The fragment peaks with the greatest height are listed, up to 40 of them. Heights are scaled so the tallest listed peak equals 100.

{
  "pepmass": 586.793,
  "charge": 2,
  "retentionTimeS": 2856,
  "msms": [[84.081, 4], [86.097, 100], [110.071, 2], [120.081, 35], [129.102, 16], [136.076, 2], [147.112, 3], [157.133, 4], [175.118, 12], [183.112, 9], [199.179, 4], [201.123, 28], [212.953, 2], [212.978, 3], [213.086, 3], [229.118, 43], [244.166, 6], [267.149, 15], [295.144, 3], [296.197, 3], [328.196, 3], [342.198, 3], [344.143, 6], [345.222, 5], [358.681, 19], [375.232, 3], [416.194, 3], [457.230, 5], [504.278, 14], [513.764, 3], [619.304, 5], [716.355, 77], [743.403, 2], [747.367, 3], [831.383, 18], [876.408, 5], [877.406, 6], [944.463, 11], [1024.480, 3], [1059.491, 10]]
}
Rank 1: IDIDPDETVR
Posterior probability: 0.99
Chemical formula: C49H81N13O20
Theoretical neutral mass: 1171.5721 Da
Cleavages seen: 8 of 9
Order not shown by the fragments: T8-V9
Fragment matches:
86.097 immonium L/I
175.118 y1
201.123 a2
213.086 internal DP
229.118 b2
342.198 b3
344.143 internal DID
358.681 y6²⁺
375.232 y3
416.194 y7²⁺
457.230 b4
504.278 y4
619.304 y5
716.355 y6
831.383 y7
944.463 y8
1059.491 y9

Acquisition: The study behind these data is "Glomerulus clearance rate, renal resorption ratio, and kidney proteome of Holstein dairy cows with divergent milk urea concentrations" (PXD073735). Derived from Bos taurus. Conditions of this sample: strain: German Holstein; material: kidney cortex and medulla; medium: total mixed ration, 15% crude protein. Protease for the digest: trypsin. The instrument used was Q Exactive HF.